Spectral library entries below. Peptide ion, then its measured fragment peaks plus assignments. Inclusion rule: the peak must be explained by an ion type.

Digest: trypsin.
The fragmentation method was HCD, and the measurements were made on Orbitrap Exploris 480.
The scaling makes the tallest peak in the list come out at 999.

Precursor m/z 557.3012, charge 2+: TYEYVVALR
136.074,242[imm(Y)] 143.117,34[int(VA-CO)] 157.132,140[int(AL-CO)] 158.091,26[y1-NH3] 171.111,27[int(VA)] 175.117,147[y1]
185.127,241[int(AL)] 237.121,999[a2] 265.116,298[b2] 271.175,26[y2-NH3] 288.200,40[y2] 293.110,73[int(YE)]
359.237,118[y3] 394.156,88[b3] 458.304,178[y4] 720.434,414[y6] 849.474,700[y7] 1012.540,43[y8]
Estimated probability: 99%

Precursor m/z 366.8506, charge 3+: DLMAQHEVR
175.118,187[y1] 201.122,999[a2] 229.116,100[b2] 270.647,169[y4²⁺] 274.186,151[y2] 325.670,98[y5-H2O²⁺]
326.162,230[y5-NH3²⁺] 370.192,194[y6²⁺] 403.229,150[y3] 435.713,338[y7²⁺] 540.287,335[y4] 668.348,140[y5]
739.379,167[y6]
Estimated probability: 99%

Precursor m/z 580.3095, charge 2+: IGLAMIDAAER
143.116,122[a2] 157.132,86[int(LA-CO)] 171.111,400[b2] 175.117,182[y1] 185.127,99[int(LA)] 203.083,49[int(AM)]
217.136,55[int(MI-CO)] 242.147,242[int(GLA)] 245.129,40[int(MI)] 284.194,358[b3] 316.167,48[int(LAM)] 327.236,71[a4]
355.231,134[b4] 373.187,131[int(GLAM)] 375.194,50[y3] 446.231,359[y4] 486.270,81[b5] 561.257,523[y5]
674.341,757[y6] 805.379,999[y7] 876.415,990[y8] 989.504,156[y9] 1046.520,592[y10]
Estimated probability: 99%